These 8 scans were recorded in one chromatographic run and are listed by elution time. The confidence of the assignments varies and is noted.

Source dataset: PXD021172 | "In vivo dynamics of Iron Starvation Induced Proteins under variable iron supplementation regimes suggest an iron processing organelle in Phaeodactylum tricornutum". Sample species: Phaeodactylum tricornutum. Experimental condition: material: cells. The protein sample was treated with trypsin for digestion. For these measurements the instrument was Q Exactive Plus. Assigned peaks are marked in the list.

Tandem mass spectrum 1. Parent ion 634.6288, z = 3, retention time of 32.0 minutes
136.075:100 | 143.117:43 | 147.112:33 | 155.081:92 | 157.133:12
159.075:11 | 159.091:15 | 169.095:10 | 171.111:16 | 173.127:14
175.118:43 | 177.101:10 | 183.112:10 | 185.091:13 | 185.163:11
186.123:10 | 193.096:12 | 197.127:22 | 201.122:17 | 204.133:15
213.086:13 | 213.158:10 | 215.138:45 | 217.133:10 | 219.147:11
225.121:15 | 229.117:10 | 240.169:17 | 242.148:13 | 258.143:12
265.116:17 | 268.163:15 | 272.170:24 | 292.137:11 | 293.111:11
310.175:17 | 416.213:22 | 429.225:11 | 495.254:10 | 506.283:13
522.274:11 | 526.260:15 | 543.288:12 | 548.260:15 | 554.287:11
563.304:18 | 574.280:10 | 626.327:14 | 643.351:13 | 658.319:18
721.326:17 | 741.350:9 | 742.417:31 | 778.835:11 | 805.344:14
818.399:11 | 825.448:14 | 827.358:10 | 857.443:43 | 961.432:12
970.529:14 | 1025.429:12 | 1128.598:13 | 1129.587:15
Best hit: unidentified
Precursor neutral mass: 1900.865 Da

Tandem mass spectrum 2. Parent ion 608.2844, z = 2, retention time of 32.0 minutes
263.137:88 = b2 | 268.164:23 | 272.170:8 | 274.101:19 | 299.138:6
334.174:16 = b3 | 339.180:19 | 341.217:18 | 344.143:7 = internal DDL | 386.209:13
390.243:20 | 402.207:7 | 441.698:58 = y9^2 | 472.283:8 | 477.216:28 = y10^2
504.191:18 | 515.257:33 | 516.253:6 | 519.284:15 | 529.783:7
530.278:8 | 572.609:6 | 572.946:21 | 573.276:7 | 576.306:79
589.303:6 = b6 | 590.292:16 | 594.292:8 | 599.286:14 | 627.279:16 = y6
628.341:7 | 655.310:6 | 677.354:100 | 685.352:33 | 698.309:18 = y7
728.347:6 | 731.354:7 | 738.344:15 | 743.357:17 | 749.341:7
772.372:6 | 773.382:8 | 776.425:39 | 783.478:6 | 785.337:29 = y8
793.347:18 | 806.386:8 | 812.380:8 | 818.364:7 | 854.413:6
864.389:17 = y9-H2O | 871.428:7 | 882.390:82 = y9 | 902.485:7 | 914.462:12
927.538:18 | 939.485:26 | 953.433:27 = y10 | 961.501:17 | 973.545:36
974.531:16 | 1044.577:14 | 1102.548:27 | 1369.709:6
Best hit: VYAPSAGDDLHA
Match probability: 0.75
Lower-ranked matches: anything else - 0.25
Precursor neutral mass: 1214.554 Da

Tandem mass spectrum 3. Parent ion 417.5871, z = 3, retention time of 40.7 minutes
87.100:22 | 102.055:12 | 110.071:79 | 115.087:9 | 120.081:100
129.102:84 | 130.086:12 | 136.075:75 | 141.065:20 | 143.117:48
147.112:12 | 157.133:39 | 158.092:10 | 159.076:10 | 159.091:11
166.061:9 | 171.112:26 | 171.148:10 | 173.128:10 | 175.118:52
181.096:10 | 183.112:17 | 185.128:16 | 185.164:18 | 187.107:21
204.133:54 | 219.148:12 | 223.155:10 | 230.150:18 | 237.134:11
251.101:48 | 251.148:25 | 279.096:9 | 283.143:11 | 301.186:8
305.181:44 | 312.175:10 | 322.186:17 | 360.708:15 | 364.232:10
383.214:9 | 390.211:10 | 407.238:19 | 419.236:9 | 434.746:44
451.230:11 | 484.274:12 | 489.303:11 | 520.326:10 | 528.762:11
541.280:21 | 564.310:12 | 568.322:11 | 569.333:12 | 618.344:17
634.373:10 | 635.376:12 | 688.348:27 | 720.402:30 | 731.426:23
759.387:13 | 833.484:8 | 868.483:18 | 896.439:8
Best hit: no reliable match
Precursor neutral mass: 1249.739 Da

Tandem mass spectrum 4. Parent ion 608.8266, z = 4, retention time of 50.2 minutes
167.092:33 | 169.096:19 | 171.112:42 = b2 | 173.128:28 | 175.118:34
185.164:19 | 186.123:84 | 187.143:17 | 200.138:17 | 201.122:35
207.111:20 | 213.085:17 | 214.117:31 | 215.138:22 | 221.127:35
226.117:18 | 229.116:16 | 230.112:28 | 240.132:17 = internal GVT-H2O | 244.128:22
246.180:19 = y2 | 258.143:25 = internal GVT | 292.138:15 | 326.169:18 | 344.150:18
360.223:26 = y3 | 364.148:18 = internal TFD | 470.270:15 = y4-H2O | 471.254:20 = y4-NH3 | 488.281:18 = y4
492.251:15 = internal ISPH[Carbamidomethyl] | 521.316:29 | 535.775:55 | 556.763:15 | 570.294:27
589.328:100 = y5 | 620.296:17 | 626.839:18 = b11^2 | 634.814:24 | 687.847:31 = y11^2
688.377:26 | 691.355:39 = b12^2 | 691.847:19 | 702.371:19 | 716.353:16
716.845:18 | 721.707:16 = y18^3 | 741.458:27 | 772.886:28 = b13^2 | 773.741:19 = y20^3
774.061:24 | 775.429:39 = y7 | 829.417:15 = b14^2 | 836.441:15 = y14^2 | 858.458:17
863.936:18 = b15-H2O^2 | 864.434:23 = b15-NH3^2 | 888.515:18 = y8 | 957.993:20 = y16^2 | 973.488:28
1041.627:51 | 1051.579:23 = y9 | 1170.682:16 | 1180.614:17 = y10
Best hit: LGVTFDKISPH[Carbamidomethyl]EYLSVTQNVK
Match probability: 0.80
Lower-ranked matches: anything else - 0.20
Precursor neutral mass: 2431.277 Da

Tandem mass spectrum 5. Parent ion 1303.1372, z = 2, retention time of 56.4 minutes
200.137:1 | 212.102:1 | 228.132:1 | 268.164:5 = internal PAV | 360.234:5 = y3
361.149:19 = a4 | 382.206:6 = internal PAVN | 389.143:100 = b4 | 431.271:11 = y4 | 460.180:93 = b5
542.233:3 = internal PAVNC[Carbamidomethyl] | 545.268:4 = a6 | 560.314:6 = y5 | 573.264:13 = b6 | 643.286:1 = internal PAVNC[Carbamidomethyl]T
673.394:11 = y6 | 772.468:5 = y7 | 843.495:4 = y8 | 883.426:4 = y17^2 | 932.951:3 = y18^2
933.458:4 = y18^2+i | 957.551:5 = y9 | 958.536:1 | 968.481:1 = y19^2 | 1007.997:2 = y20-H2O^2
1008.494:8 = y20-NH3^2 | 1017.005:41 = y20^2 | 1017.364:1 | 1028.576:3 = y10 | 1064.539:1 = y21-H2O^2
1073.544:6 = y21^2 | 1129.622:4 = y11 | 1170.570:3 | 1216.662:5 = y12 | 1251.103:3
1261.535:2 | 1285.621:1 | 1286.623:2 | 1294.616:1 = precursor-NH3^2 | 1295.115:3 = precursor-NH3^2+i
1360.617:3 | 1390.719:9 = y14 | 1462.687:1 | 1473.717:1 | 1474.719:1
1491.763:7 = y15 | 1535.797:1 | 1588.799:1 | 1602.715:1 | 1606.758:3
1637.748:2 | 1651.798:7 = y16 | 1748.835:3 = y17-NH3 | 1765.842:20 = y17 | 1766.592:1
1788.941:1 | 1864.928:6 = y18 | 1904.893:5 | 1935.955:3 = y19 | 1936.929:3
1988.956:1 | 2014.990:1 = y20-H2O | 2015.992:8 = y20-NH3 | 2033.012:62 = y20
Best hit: AN[Ammonia-loss]GYAIPAVNC[Carbamidomethyl]TSSSTANAVLEAGRK
Match probability: 0.70
Lower-ranked matches: anything else - 0.30
Precursor neutral mass: 2604.260 Da

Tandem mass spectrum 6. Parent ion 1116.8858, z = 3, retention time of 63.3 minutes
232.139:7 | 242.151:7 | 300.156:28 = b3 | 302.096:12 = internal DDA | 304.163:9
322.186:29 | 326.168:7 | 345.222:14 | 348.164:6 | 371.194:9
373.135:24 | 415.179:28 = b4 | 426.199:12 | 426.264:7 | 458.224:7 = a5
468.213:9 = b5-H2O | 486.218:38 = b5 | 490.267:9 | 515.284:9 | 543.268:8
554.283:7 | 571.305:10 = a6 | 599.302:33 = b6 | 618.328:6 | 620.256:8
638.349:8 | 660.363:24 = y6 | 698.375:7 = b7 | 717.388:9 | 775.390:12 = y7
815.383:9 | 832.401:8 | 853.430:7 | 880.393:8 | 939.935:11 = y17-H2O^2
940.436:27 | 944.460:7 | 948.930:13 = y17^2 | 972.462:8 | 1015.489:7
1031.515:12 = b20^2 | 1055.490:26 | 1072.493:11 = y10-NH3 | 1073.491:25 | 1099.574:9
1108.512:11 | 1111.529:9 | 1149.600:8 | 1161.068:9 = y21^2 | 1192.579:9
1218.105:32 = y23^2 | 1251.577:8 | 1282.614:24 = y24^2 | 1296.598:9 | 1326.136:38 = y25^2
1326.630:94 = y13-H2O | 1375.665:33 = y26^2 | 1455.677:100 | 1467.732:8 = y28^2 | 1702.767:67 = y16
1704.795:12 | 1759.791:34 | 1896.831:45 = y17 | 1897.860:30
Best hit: ALDDALVSEGGIVLVH[Carbamidomethyl]PTC[Carbamidomethyl]GPTQADDISGEVR
Match probability: 0.30
Lower-ranked matches: anything else - 0.70
Precursor neutral mass: 3347.636 Da

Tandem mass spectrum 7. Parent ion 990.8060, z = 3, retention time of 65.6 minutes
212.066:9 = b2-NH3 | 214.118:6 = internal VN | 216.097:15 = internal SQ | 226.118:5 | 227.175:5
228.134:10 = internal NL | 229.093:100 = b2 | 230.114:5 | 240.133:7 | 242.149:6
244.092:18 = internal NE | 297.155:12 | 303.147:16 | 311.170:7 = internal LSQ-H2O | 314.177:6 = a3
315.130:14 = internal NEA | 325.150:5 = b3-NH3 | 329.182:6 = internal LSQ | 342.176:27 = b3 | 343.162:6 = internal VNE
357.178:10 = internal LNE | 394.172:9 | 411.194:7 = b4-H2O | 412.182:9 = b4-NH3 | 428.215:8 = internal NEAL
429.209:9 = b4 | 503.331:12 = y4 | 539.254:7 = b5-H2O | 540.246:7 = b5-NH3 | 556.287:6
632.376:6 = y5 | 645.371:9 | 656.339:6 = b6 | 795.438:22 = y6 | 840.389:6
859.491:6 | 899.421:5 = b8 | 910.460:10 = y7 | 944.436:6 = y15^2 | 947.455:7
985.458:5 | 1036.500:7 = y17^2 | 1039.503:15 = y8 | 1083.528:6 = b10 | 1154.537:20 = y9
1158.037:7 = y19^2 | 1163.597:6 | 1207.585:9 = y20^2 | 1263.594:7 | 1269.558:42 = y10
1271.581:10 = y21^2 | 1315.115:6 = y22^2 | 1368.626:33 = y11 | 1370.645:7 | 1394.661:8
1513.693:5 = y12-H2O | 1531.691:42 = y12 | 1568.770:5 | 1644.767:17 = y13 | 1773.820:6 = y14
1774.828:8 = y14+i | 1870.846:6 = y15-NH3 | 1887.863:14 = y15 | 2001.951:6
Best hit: [Carbamidomethyl]-GNLSQVNEALNELYVDDEDYESLRK
Match probability: 0.70
Lower-ranked matches: anything else - 0.30
Precursor neutral mass: 2969.396 Da

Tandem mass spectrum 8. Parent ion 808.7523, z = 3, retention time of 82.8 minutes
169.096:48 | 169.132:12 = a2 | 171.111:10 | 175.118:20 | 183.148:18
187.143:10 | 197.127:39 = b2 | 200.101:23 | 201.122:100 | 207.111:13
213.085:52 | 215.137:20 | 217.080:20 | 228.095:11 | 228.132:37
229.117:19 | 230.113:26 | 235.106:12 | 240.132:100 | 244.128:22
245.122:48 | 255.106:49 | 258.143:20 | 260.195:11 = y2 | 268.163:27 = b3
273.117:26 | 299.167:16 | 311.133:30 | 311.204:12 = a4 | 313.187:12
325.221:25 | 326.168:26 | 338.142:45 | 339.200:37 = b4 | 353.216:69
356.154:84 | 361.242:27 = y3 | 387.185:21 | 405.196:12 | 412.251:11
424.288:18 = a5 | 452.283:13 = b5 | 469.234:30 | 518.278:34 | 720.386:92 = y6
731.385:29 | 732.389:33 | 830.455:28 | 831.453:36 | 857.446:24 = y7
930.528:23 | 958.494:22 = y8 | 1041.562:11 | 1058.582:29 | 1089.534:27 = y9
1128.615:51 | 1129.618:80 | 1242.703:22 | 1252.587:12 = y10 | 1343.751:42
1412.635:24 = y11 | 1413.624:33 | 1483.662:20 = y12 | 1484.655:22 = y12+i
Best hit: VPAALLGGLFAC[Carbamidomethyl]YMTHPFDTIK isolated at M+2
Match probability: 0.99
Mods: carbamidomethylation on C12
Bond coverage: 13 of 21
Protein: Mitochondrial carrier (PTTT1_LOCUS15778, A0A8J9X3F5)
Precursor neutral mass: 2423.235 Da (M+2 peak)